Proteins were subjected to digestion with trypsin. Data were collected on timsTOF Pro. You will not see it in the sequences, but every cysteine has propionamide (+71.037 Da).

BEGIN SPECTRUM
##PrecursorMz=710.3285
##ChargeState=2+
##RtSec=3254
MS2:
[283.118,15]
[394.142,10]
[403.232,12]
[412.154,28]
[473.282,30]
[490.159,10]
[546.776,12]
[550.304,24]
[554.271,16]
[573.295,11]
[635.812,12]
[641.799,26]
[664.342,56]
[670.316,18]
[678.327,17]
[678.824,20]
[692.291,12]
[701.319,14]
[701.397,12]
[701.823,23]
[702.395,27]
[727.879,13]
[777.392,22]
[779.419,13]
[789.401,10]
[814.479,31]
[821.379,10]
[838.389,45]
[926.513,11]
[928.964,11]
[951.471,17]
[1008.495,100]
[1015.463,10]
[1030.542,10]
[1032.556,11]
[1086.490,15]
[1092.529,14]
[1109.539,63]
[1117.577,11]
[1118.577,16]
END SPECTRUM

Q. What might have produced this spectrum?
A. M[Oxidation]YTGLCNFVER
Confidence in the match: 99%

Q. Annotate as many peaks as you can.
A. 394.142 is b_3-H2O; 403.232 is y_3; 412.154 is b_3; 550.304 is y_4; 664.342 is y_5; 678.327 is p-CH4SO 2+; 678.824 is p-CH4SO 2+ 13C; 701.319 is p-H2O 2+; 701.823 is p-H2O 2+ 13C; 838.389 is y_6; 951.471 is y_7; 1008.495 is y_8; 1092.529 is y_9-NH3; 1109.539 is y_9

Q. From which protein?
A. Metalloproteinase inhibitor 3 (TIMP3, P35625), residues 113 to 123.

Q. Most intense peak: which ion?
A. At m/z 1008.495 the ion is y_8, which denotes the last 8 residues (GLCNFVER), charge 1+.

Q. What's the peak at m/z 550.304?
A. The annotation at m/z 550.304 is y_4, which stands for the last 4 residues (FVER), charge 1+.

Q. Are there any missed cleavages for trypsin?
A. Zero.